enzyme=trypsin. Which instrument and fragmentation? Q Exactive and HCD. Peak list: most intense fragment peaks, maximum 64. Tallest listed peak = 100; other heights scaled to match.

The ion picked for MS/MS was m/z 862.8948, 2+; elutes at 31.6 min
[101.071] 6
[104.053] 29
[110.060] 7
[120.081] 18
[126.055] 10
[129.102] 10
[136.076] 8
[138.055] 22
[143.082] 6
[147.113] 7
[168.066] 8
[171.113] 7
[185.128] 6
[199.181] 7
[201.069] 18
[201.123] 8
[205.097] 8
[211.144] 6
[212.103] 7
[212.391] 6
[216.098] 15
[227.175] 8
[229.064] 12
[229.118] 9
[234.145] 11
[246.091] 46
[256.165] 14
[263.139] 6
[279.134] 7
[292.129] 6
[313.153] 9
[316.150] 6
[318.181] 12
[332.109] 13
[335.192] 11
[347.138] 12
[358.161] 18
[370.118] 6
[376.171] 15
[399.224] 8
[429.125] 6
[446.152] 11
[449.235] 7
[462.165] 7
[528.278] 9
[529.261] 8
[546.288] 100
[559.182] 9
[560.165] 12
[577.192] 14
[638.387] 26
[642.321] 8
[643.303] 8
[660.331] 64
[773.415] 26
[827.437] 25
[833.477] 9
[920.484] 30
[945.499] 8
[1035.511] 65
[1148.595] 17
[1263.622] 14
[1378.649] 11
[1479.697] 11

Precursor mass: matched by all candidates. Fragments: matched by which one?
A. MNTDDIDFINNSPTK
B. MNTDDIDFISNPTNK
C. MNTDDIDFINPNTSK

C

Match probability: 0.99
Labelled peaks:
y(5)	546.288
y(9)	1035.511
y(6)	660.331
b(2)	246.091
y(8)	920.484
immonium M	104.053
y(7)	773.415
immonium F	120.081
y(10)	1148.595
internal-NT	216.098
y(11)	1263.622
b(5)	577.192
internal-TDD	332.109
b(5)-NH3	560.165
b(2)-NH3	229.064
b(3)	347.138
y(12)	1378.649
y(2)	234.145
internal-NTDD	446.152
y(3)	335.192
y(13)	1479.697
y(1)-H2O	129.102
b(5)-H2O	559.182
y(5)-H2O	528.278
internal-PNT	313.153
internal-DI	229.118
y(6)-NH3	643.303
y(5)-NH3	529.261
internal-DI-CO	201.123
y(6)-H2O	642.321
y(4)	449.235
y(1)	147.113
internal-NP	212.103
b(4)	462.165